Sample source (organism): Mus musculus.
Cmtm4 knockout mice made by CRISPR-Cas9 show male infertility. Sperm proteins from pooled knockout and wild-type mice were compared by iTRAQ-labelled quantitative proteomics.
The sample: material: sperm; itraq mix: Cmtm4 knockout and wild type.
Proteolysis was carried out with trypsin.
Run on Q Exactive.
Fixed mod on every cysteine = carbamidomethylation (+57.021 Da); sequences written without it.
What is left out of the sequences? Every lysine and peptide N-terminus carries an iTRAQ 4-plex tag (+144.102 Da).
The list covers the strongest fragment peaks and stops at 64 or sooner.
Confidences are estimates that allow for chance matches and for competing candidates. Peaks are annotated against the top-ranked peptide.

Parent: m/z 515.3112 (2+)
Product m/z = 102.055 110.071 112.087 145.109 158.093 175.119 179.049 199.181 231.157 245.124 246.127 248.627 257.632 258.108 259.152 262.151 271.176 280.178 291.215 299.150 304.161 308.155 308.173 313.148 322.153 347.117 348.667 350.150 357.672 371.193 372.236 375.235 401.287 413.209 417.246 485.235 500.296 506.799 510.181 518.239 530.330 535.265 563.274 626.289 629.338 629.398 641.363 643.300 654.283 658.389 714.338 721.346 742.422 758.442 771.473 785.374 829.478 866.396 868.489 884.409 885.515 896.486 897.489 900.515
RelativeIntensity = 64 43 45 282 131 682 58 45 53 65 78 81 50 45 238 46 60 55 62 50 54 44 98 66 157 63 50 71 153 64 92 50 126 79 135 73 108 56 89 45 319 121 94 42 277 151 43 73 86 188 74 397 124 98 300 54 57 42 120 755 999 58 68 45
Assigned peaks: 175.119 = y1, 401.287 = y3, 530.330 = y4, 658.389 = y5, 771.473 = y6, 259.152 = b1, 372.236 = b2, 500.296 = b3, 629.338 = b4, 742.422 = b5, 158.093 = y1-NH3, 271.176 = y2-NH3, 641.363 = y5-NH3, 231.157 = a1, 506.799 = precursor-NH3^2+, 371.193 = internal IQE, 102.055 = E immonium, 112.087 = R-NH3 immonium, 145.109 = tag ion
Proposed peptides:
- NIQELIR (0.85)
- NIQELLR (0.15)
Mass alone cannot separate the I and L versions.
Chemical formula: C42[13C]3H80N13[15N]O13
Theoretical neutral mass: 1028.6100 Da
Bond coverage: 6 of 6
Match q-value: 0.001
Precursor neutral mass: 1028.608 Da
Residues whose order the peaks leave open: none